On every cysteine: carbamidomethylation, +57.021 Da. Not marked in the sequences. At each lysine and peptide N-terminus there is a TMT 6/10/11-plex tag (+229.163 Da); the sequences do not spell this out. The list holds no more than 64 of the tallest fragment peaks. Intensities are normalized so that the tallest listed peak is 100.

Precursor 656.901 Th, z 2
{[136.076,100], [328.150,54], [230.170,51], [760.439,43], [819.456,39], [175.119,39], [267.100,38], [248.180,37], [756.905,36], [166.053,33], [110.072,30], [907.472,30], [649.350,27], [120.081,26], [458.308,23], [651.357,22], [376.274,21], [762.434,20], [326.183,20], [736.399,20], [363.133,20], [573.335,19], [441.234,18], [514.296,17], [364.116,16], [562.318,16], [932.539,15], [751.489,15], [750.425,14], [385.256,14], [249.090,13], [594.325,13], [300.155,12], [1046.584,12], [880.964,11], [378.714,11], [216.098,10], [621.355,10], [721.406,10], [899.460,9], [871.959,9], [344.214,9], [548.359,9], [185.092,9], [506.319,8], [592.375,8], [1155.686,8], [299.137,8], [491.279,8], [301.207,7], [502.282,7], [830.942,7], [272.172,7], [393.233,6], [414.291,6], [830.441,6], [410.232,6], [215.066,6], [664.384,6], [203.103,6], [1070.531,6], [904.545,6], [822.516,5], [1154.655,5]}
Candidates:
1. NFAPPLAVVR (50%)
Observed mass: 1311.787 Da
Labelled peaks: y1+ (175.119), y7+ (751.489), y8+ (822.516), b1+ (344.214), b2+ (491.279), b3+ (562.318), imm F (120.081), whole tag (230.170)

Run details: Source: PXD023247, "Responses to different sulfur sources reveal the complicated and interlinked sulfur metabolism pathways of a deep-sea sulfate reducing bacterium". Sample source (organism): Oceanidesulfovibrio marinus. The sample: run type: fraction series; strain: CS1; material: cells. The digesting enzyme was trypsin. Instrument = Q Exactive Plus; fragmentation = HCD.